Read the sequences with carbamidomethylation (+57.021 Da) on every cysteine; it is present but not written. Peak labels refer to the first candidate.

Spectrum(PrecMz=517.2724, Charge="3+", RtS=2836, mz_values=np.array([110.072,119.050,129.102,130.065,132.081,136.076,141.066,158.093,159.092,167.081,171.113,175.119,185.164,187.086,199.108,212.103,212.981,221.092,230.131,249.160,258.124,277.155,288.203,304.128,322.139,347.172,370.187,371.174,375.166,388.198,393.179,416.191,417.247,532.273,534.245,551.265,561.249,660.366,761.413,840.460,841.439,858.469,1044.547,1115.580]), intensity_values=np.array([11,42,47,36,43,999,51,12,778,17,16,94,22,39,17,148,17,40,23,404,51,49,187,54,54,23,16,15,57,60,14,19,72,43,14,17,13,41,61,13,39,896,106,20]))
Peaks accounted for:
- 136.076: imm Y
- 858.469: y(7)
- 159.092: imm W
- 249.160: a(2)
- 288.203: y(2)
- 1044.547: y(8)
- 175.119: y(1)
- 417.247: y(3)
- 761.413: y(6)
- 304.128: internal YGT-H2O
- 322.139: internal YGT
- 258.124: y(4)-NH3++
- 277.155: b(2)
- 532.273: y(4)
- 660.366: y(5)
- 221.092: internal YG
- 841.439: y(7)-NH3
- 1115.580: y(9)
- 416.191: internal GTAW
- 199.108: internal PT
- 171.113: internal PT-CO
- 393.179: internal YGTA
- 840.460: y(7)-H2O
- 158.093: y(1)-NH3
Leading candidate: IYGTAWPTKDELR 0.99
Mods: none; Monoisotopic mass: 1548.7936 Da; Error: +1.1 ppm; Explained intensity: 85%; Bond coverage: 10 of 12; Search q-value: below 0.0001; From protein: Threonine--tRNA ligase (thrS, A0A147F646); Protein positions: 222-234; Observed mass: 1548.795 Da

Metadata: Sampled organism(s): Microbacterium sp. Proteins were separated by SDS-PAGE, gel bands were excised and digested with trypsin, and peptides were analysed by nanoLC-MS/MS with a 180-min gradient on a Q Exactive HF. Recorded for this sample: strain: HG3. Protease used: trypsin. Instrument = Q Exactive HF.